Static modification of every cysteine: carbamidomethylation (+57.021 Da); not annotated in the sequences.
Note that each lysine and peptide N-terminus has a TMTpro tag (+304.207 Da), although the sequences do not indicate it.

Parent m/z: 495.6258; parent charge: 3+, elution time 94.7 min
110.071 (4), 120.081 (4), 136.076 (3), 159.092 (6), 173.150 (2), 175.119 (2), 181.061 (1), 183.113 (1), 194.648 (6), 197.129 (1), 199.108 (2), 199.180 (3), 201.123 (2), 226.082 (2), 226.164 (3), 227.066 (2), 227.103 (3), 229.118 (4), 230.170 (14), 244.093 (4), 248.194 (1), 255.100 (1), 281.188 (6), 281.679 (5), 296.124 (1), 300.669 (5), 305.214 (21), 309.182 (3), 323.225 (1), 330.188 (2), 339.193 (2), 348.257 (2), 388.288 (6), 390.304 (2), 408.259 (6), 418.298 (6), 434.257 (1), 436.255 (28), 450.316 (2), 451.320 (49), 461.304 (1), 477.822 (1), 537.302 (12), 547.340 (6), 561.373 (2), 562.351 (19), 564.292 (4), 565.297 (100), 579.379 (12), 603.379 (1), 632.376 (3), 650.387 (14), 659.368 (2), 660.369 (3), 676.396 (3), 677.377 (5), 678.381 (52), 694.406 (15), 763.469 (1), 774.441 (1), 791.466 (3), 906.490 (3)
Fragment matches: 451.320 (y1), 226.164 (y1(2+)), 579.379 (y2), 694.406 (y3), 436.255 (b1), 565.297 (b2), 678.381 (b3), 791.466 (b4), 906.490 (b5), 562.351 (y2-NH3), 281.679 (y2-NH3(2+)), 676.396 (y3-H2O), 677.377 (y3-NH3), 339.193 (y3-NH3(2+)), 660.369 (b3-H2O), 408.259 (a1), 537.302 (a2), 650.387 (a3), 763.469 (a4), 201.123 (LD-CO internal), 229.118 (LD internal), 244.093 (DQ internal), 305.214 (intact tag)
Top hit: MELLDQK (98%)
Mods: only the fixed ones
Chemical formula: C53[13C]14H115N11[15N]4O19S
Calculated mass: 1483.8565 Da
Mass error: -0.7 ppm
Intensity explained: 75%
Cleavages seen: 6 of 6
Protein: PRKCA-binding protein (PICK1, Q9NRD5)
Stretches of unproven order: none

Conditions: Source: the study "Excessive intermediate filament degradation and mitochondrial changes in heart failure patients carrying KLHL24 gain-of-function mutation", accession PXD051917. The specimen is from Homo sapiens. Protease for the digest: trypsin. Instrument = Orbitrap Exploris 480; fragmentation = HCD.